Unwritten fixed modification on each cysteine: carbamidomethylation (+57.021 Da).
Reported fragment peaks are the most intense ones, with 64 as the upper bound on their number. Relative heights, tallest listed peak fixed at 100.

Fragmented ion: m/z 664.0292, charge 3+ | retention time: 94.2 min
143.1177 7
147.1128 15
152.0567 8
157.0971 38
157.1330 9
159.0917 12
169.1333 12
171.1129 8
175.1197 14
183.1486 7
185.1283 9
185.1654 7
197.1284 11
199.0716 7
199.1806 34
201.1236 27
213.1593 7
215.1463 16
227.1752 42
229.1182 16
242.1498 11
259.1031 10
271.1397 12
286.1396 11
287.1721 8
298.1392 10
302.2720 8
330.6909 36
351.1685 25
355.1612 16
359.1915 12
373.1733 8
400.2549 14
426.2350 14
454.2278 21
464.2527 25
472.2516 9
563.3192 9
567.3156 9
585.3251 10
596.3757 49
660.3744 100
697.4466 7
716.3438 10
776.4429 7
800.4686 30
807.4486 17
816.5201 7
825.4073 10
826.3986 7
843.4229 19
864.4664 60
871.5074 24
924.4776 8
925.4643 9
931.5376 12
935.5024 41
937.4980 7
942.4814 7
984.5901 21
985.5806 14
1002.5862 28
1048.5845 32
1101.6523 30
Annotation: 147.11 y1 +K; 351.17 y3 +GM(+15.99); 464.25 y4 +L; 563.32 y5 +V; 660.37 y6 +P; 330.69 y6^2; 807.45 y7 +F; 864.47 y8 +G; 935.50 y9 +A; 1048.58 y10 +L; 157.10 b2 +GV; 286.14 b3 +E; 373.17 b4 +S; 585.33 b6 +VL; 843.42 b9 +SNG; 942.48 b10 +V; 287.17 y3-CH4SO; 400.25 y4-CH4SO; 596.38 y6-CH4SO; 800.47 y8-CH4SO; 871.51 y9-CH4SO; 984.59 y10-CH4SO; 355.16 b4-H2O; 454.23 b5-H2O; 567.32 b6-H2O; 825.41 b9-H2O; 826.40 b9-NH3; 924.48 b10-H2O; 925.46 b10-NH3; 143.12 LG-CO internal; 157.13 LA-CO internal; 169.13 PV-CO internal; 171.11 LG internal; 185.13 LA internal; 185.17 VL-CO internal; 197.13 PV internal; 201.12 LS internal; 213.16 VL internal; 229.12 VE internal; 242.15 LAG internal; 259.10 SNG internal; 271.14 NGV internal
Top hit: GVESVLSNGVLAGFPVLGM(+15.99)K
Match probability: 99%
Modified residues: oxidation on M19
Theoretical neutral mass: 1989.0605 Da
Cleavages seen: 14 of 19
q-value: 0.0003
Protein: Elongation factor G, mitochondrial (PEFG, D8LFY4)
Position in protein: 622-641
Species: Ectocarpus siliculosus
Neutral mass: 1989.066 Da
Order not fixed by the main ion series: G1-V2, V5-L6, S7-G9, G18-M19

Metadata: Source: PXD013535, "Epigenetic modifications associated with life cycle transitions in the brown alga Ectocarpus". The origin of the sample is Ectocarpus siliculosus. Conditions of this sample: strain: Ec32; material: histones from isolated nuclei; extract: acid-extracted histones, SDS-PAGE gel band, protease digest. Protein digestion was performed with trypsin. Data were collected with HCD fragmentation on Q Exactive HF-X.